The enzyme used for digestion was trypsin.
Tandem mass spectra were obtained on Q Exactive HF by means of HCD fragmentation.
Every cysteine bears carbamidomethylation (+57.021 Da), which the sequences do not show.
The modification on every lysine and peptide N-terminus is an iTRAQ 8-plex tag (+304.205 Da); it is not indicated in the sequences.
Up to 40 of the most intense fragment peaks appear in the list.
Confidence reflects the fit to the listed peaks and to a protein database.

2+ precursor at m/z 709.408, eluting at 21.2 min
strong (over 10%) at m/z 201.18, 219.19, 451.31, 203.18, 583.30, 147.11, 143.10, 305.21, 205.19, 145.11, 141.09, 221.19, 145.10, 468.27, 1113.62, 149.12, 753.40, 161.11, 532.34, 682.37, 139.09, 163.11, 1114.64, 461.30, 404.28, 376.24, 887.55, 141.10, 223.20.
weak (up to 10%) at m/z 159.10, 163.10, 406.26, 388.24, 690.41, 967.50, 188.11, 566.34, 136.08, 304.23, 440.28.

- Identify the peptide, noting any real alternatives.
  * YDVAVDK | 99%

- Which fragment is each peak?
  imm. Y = 136.08; whole tag = 305.21; a1 = 440.28; y1 = 451.31; b1 = 468.27; y2 = 566.34; b2 = 583.30; b3 = 682.37; b4 = 753.40; b6 = 967.50

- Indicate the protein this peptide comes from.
  Uncharacterized protein (MAE_46700, B0JUP4), residues 122 to 128.

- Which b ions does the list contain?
  b1, b2, b3, b4 and b6.

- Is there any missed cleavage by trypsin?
  It has none.

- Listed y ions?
  y1 and y2.